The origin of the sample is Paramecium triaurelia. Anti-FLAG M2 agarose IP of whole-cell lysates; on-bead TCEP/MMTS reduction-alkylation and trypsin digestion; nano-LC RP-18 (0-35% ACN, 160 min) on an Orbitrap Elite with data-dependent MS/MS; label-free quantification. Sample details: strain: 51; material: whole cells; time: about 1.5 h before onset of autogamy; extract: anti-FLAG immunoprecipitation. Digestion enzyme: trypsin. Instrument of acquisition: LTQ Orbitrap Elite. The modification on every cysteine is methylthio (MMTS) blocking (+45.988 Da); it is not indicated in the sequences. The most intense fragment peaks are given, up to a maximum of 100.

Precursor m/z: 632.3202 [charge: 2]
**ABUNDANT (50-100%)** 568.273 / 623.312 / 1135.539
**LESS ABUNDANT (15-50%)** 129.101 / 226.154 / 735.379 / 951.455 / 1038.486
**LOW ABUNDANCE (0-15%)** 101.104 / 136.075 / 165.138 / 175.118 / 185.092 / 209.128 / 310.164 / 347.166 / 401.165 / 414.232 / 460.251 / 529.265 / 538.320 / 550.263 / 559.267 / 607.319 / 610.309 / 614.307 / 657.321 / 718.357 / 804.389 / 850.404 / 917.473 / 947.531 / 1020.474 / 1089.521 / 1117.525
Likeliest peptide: no peptide assigned